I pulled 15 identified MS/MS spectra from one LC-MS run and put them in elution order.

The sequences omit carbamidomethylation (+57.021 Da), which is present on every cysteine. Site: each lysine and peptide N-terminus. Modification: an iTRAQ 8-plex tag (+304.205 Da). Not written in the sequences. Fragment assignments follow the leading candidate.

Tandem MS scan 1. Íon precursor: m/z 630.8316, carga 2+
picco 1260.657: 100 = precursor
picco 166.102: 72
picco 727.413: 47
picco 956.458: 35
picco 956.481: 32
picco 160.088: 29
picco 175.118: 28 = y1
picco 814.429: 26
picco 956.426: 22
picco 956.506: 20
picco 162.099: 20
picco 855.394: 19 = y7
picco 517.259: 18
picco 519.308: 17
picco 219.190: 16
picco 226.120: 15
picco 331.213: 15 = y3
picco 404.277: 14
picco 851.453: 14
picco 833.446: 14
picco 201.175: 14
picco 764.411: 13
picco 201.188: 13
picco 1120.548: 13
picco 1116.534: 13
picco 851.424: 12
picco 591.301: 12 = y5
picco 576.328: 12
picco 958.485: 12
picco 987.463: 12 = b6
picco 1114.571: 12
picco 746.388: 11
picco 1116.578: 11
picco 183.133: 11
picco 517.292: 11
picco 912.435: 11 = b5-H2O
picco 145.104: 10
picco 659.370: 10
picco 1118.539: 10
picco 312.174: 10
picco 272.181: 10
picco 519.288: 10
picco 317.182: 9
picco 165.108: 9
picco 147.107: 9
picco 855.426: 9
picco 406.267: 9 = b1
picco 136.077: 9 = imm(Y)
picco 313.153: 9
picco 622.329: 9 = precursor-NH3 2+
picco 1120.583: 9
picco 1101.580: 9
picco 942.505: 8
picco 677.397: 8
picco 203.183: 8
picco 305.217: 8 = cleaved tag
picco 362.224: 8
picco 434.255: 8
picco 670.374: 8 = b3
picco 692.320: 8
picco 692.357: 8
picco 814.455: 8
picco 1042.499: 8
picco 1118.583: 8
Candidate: TYTMEGVR 0.90
Calculated mass: 1259.6487 Da; Precursor mass error: -0.0 ppm

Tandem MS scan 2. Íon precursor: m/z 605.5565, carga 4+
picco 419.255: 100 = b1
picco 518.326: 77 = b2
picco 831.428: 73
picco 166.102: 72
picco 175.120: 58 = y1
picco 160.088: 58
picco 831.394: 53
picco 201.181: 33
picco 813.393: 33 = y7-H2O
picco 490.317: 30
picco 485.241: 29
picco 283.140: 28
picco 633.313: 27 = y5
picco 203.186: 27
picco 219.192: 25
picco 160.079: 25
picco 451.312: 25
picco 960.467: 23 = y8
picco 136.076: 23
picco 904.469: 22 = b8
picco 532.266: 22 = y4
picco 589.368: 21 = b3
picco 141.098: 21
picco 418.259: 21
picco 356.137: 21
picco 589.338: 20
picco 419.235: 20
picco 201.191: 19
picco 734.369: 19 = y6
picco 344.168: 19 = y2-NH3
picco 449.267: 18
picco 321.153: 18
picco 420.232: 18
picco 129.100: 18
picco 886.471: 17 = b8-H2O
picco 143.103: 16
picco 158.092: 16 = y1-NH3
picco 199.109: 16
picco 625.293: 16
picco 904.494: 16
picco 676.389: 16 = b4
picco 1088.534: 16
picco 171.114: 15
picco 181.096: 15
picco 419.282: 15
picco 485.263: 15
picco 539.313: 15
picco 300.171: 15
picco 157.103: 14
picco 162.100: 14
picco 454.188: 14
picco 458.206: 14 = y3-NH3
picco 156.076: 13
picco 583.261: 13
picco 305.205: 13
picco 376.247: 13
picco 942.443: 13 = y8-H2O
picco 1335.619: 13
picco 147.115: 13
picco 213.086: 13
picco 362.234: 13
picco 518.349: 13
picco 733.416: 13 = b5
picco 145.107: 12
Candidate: NVASGGGGVGDGVQEPTTGNWR 0.99
Calculated mass: 2418.1831 Da; Precursor mass error: +5.7 ppm

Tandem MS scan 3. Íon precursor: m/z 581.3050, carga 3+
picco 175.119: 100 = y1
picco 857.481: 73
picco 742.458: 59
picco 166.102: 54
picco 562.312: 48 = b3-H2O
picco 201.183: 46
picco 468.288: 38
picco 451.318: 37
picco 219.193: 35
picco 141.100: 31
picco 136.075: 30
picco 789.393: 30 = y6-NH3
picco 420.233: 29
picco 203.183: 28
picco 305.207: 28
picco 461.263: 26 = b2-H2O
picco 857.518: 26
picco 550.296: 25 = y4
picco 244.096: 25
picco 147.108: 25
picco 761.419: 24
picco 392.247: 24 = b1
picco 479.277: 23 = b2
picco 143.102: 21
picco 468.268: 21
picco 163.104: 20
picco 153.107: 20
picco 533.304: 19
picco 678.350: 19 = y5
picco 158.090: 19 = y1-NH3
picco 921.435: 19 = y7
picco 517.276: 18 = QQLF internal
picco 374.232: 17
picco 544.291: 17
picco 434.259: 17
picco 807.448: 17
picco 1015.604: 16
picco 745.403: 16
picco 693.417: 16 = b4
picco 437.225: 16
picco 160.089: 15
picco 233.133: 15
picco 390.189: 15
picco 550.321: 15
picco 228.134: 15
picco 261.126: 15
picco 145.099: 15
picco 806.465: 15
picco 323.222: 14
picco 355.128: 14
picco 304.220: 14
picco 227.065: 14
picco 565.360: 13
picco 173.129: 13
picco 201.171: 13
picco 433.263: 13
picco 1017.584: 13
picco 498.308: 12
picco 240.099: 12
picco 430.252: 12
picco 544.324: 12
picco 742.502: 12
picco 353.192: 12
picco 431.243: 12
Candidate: SSTIQDQQLFDR 0.99
Calculated mass: 1740.8949 Da; Precursor mass error: -1.0 ppm

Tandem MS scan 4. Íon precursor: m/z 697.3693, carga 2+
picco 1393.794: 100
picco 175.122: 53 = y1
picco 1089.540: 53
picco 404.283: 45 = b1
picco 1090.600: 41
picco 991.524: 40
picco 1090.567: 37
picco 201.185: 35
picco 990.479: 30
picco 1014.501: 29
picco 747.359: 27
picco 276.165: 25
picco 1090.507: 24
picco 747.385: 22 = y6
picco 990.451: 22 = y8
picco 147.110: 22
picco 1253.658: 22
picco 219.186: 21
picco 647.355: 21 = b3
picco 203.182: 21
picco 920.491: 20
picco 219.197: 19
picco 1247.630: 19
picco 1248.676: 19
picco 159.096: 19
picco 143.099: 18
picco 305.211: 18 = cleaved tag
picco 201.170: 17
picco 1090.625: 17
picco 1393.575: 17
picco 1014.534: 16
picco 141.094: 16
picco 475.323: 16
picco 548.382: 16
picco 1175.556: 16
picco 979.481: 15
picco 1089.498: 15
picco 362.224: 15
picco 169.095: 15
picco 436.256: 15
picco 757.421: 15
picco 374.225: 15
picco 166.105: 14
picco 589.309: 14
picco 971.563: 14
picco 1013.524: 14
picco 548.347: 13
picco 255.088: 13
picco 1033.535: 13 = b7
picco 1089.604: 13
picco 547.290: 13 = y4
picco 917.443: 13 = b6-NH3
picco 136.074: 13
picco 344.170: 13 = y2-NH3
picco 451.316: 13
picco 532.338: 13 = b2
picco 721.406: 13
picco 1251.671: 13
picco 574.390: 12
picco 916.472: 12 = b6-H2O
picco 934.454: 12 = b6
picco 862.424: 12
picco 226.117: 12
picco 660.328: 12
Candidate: VQDAESVWR 0.99
Calculated mass: 1392.7304 Da; Precursor mass error: -4.6 ppm

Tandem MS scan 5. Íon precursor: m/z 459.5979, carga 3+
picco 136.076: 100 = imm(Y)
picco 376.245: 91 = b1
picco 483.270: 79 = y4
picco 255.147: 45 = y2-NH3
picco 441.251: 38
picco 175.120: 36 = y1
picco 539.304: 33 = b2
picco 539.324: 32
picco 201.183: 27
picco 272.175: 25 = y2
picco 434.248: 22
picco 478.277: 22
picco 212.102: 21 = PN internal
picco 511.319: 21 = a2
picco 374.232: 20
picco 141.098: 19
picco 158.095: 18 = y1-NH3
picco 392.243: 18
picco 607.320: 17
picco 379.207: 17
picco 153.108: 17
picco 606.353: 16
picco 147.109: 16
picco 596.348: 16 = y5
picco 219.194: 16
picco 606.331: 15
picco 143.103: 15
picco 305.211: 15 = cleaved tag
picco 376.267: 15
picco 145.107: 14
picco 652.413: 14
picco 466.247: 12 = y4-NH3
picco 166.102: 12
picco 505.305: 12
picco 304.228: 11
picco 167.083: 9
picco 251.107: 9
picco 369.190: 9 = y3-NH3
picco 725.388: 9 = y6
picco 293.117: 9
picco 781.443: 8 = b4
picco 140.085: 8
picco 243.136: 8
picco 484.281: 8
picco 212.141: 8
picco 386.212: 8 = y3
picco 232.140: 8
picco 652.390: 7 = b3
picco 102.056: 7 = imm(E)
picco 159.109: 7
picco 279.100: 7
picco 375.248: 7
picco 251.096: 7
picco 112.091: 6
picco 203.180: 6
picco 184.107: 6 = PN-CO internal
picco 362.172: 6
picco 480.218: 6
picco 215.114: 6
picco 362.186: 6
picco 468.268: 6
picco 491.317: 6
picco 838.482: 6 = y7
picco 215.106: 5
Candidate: AYLEIPNPR 0.99
Calculated mass: 1375.7767 Da; Precursor mass error: -3.5 ppm

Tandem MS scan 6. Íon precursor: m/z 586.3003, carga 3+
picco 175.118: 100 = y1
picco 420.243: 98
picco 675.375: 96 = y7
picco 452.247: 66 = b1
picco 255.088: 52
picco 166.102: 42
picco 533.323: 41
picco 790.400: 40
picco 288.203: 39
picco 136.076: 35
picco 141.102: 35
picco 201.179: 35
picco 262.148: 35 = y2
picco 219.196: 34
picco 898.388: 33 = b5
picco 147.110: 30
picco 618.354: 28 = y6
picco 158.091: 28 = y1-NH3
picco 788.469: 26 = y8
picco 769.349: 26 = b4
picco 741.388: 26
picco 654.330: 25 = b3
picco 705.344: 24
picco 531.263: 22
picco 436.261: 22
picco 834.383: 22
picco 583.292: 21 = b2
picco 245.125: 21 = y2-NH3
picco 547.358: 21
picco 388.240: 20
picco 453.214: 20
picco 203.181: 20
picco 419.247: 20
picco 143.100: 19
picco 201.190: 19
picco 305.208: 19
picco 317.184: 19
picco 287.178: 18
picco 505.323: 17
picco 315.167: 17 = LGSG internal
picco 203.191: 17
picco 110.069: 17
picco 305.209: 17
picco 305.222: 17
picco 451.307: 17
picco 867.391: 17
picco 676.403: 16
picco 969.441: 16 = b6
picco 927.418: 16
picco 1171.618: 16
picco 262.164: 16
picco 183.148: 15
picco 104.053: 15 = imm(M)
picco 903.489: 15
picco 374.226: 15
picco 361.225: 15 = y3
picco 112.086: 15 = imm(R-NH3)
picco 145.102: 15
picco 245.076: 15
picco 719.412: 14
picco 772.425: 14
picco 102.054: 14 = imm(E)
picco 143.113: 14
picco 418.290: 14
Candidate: M[Oxidation]MADEALGSGLVSR 0.90; else MM[Oxidation]ADEALGSGLVSR 0.10
Calculated mass: 1755.8802 Da; Precursor mass error: -0.6 ppm

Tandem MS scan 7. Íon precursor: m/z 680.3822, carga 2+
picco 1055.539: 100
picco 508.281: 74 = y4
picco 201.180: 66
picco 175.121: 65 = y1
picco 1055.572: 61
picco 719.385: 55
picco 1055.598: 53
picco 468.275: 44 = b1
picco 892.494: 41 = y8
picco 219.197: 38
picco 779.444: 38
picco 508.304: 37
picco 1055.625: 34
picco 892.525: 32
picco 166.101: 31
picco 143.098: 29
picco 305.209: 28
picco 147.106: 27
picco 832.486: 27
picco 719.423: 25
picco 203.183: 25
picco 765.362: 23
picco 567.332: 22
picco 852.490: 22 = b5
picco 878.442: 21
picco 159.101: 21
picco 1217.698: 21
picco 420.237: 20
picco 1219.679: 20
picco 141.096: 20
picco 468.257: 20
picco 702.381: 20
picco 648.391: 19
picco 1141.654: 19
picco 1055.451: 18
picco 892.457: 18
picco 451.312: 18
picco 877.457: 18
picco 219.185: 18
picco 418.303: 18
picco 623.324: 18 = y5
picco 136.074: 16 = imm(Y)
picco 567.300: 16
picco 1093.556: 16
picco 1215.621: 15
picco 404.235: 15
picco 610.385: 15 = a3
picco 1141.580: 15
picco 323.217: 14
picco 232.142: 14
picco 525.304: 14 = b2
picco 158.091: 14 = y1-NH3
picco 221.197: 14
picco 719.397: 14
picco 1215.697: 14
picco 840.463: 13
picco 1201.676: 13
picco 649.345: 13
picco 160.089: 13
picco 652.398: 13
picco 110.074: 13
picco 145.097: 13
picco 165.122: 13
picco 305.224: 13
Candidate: YGIVDGIYR 0.99
Calculated mass: 1358.7501 Da; Precursor mass error: -0.2 ppm

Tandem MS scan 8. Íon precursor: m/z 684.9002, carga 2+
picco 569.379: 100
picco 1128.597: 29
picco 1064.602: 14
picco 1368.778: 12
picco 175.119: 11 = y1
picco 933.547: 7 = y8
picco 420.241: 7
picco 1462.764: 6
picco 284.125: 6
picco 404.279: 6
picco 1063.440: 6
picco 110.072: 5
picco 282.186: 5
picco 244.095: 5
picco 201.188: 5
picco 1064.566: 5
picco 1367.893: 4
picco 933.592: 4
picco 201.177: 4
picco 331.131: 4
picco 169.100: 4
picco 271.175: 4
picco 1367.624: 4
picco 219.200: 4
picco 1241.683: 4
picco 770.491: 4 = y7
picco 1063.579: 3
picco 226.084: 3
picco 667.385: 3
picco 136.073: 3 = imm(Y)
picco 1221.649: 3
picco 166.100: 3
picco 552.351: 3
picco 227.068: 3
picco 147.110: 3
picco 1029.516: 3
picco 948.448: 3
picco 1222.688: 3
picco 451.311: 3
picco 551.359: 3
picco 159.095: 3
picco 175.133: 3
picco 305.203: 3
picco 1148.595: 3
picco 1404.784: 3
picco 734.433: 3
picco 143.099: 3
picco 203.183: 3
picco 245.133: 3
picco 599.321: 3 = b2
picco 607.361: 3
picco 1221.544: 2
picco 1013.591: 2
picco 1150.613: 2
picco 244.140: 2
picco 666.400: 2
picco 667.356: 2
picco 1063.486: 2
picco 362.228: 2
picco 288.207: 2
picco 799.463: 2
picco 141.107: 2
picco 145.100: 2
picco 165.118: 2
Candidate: MYLQAAIVR 0.90
Calculated mass: 1367.7902 Da; Precursor mass error: -3.2 ppm

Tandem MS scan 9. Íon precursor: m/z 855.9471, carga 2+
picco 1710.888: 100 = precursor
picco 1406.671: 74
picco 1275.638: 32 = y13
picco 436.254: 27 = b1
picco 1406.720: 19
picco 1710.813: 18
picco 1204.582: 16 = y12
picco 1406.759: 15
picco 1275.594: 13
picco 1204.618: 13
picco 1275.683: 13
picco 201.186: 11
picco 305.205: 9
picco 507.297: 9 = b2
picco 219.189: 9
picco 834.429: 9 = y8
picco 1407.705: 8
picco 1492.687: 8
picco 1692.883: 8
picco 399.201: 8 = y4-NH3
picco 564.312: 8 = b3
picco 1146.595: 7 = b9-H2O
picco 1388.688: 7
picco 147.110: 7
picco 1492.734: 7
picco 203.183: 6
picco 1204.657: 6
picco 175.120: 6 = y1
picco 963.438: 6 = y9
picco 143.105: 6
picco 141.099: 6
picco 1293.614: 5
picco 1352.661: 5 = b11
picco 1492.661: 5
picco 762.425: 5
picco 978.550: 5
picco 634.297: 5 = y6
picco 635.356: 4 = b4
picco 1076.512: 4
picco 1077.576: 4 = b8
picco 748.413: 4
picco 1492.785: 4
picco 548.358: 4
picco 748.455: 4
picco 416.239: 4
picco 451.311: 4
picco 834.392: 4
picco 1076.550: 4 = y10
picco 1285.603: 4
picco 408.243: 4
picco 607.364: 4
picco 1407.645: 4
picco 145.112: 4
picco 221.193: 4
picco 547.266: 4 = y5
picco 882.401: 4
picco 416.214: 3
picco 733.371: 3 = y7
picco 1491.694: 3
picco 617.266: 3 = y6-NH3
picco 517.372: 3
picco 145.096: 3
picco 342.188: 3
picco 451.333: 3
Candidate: MAGALETVSMGPSR 0.99
Calculated mass: 1709.8747 Da; Precursor mass error: +2.9 ppm

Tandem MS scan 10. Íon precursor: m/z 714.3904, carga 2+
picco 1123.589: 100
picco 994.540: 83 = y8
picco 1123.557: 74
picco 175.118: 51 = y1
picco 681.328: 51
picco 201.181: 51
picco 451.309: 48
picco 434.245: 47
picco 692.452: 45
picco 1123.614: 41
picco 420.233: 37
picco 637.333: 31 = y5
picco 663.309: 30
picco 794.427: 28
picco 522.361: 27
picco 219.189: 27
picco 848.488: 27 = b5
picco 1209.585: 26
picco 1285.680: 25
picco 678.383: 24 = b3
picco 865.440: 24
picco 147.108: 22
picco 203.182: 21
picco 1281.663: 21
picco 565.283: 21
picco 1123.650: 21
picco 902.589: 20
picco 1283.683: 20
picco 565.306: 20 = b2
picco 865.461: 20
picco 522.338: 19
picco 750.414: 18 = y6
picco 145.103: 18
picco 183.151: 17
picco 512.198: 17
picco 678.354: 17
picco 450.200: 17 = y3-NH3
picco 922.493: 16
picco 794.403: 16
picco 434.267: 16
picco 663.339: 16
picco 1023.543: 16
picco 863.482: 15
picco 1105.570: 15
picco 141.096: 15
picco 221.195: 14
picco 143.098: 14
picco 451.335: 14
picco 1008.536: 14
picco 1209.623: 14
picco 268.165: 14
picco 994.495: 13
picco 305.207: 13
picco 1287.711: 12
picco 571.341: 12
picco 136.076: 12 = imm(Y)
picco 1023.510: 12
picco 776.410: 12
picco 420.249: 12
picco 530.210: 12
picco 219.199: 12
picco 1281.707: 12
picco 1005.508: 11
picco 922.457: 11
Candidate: EMLIGIYER 0.90
Calculated mass: 1426.7797 Da; Precursor mass error: -9.4 ppm

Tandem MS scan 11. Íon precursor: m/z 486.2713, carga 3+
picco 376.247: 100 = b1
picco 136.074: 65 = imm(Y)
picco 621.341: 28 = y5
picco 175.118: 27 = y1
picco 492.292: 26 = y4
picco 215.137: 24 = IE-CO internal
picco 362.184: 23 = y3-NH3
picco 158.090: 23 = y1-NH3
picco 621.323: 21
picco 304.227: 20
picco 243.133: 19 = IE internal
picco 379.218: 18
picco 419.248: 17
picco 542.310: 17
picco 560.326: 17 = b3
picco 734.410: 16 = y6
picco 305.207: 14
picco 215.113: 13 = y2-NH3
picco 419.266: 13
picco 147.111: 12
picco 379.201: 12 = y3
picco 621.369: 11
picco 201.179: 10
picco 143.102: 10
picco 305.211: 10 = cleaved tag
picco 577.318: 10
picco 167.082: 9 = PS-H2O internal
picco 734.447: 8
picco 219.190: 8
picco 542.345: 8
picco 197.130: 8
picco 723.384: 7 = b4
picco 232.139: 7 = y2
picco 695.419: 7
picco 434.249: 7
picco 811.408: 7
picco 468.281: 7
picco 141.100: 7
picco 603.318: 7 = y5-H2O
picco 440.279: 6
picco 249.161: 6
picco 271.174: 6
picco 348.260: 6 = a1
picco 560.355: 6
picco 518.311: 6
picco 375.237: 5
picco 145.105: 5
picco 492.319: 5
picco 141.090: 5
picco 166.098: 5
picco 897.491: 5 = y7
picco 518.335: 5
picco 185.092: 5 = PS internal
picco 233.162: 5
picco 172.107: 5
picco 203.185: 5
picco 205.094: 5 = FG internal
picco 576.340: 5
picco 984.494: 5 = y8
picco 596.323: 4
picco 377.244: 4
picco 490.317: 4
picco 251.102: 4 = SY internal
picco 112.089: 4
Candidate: APSYIEIFGR 0.99
Calculated mass: 1455.8029 Da; Precursor mass error: -7.4 ppm

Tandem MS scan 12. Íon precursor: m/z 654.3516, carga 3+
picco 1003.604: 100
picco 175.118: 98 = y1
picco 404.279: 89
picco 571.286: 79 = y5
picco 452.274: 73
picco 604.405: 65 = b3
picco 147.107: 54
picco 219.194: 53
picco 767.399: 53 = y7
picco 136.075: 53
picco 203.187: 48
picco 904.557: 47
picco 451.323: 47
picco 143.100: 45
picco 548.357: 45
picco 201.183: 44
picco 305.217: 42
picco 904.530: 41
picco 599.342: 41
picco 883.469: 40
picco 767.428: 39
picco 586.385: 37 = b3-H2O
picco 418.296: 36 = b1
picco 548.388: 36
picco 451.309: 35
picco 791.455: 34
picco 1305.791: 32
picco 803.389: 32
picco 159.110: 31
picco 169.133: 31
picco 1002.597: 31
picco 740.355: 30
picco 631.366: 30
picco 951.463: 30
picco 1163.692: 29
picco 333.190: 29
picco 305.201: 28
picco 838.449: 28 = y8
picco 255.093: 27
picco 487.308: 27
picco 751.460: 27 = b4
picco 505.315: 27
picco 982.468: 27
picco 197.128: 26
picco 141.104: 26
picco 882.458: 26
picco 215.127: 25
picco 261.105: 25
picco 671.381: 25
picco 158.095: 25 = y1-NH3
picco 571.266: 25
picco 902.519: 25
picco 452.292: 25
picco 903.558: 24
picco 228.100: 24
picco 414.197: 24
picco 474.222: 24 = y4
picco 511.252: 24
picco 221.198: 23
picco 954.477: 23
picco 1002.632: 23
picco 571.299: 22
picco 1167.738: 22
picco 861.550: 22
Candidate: LSVFASVDAPVPPSDR 0.90
Calculated mass: 1960.0572 Da; Precursor mass error: -12.4 ppm

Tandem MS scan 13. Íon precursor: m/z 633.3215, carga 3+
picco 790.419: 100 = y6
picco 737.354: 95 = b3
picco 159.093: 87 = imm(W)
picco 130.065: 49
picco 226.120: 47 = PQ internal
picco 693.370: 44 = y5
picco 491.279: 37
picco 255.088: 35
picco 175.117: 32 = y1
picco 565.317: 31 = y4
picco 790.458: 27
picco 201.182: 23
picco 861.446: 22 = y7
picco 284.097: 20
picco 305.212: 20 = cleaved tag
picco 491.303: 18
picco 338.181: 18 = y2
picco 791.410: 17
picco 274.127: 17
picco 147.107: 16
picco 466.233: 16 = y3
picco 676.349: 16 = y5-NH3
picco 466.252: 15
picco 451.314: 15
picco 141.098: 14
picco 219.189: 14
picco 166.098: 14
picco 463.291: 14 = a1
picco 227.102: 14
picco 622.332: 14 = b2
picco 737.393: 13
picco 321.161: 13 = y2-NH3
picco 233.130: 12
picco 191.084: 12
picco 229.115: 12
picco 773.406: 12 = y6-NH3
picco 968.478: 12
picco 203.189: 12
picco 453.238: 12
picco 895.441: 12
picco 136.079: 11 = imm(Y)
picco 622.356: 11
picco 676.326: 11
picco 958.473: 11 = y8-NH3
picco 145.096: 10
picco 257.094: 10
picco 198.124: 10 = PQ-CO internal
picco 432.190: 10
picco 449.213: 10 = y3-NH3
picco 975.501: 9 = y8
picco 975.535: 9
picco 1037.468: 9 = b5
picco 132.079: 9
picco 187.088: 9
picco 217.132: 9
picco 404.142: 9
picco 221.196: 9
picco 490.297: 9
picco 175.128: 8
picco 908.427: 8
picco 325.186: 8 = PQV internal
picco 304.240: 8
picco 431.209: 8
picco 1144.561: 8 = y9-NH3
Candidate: WMDWNAPQVQYR 0.90
Calculated mass: 1896.9248 Da; Precursor mass error: +9.4 ppm

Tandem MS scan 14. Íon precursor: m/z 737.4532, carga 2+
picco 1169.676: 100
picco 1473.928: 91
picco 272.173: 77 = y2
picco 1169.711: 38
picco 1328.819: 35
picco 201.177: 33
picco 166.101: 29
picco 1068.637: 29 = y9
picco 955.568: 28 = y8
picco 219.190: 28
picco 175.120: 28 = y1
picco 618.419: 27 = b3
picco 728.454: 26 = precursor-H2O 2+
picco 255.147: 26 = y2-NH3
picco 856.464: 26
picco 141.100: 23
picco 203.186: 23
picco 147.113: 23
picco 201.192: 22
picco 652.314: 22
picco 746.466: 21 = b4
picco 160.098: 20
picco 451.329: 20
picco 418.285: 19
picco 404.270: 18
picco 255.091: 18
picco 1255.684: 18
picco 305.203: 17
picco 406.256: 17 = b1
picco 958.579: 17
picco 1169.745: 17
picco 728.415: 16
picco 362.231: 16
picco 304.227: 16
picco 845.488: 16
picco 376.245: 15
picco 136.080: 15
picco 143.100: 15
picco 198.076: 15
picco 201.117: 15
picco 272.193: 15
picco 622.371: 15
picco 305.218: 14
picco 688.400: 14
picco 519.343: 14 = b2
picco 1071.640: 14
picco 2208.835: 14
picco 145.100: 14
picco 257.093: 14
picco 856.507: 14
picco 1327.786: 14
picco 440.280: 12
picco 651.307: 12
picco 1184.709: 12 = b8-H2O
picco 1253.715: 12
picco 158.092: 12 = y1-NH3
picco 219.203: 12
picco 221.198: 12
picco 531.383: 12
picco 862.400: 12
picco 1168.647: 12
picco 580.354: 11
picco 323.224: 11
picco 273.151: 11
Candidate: TLVQILTEPR 0.99
Calculated mass: 1472.8869 Da; Precursor mass error: +3.3 ppm

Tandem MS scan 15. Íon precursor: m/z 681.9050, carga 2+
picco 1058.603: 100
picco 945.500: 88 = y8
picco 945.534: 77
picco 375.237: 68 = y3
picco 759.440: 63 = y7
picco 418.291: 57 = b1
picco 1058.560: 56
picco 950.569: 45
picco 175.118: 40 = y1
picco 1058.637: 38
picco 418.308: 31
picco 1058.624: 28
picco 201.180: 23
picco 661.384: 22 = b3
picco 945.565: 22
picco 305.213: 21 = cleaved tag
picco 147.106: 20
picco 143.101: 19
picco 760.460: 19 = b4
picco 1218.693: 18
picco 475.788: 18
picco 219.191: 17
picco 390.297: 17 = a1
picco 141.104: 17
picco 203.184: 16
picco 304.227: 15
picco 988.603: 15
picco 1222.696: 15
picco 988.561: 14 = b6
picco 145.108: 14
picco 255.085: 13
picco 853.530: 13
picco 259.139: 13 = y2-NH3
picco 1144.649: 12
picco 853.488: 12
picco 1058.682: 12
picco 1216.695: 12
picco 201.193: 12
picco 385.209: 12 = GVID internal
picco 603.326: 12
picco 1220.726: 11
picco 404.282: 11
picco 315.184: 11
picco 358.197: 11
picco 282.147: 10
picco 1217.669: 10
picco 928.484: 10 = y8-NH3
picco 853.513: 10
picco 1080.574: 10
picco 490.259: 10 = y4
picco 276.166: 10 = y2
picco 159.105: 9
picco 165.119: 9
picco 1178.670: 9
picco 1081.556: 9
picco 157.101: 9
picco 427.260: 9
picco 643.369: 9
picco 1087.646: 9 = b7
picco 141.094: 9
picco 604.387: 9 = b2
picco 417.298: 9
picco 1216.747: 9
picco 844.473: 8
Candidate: LWGVIDVTR 0.99
Calculated mass: 1361.7974 Da; Precursor mass error: -1.4 ppm

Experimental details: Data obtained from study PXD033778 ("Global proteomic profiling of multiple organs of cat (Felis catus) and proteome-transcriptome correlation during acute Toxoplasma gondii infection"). Source species: Felis catus. The sample: time: 7 days post-infection. Proteolysis: trypsin. Analysis was carried out on TripleTOF 5600.